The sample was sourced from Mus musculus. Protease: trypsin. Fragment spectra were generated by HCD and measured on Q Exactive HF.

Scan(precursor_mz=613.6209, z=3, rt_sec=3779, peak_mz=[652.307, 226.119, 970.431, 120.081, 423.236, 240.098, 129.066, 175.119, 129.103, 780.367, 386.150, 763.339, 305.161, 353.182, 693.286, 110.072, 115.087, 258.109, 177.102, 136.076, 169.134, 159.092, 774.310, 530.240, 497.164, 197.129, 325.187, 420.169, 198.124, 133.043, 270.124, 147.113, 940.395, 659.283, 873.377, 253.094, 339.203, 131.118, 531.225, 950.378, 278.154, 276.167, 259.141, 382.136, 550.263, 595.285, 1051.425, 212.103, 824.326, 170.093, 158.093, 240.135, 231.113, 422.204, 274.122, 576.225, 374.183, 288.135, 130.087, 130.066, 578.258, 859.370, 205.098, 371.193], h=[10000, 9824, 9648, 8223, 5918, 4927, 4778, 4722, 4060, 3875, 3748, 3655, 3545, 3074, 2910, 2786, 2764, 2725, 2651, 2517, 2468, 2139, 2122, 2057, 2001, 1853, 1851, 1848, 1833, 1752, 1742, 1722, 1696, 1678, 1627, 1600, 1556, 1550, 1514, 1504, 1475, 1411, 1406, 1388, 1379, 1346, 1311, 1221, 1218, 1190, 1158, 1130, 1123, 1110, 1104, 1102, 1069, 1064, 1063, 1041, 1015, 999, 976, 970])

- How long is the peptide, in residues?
  Residues: 15.

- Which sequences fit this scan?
  EQIC[Carbamidomethyl]PQIPVDEHDMK
Certainty: almost certain
Lower-ranked matches: none in contention

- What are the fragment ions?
  110.072,imm(H)
129.103,y1-18
130.087,y1-17
133.043,imm(C(cam))
147.113,y1
240.098,b2-18
258.109,b2
278.154,y2
339.203,internal PQI
353.182,b3-18
371.193,b3
382.136,internal DEH
386.150,internal C[Carbamidomethyl]PQ
497.164,internal DEHD
530.240,y4
531.225,b4
578.258,internal PVDEH
659.283,y5
693.286,internal PVDEHD
774.310,y6
873.377,y7
970.431,y8

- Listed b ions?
  b2, b3 and b4.

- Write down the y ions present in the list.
  y1, y2, y4, y5, y6, y7 and y8.

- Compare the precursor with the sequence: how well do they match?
  Calc. m/z 613.6186, error +3.8 ppm.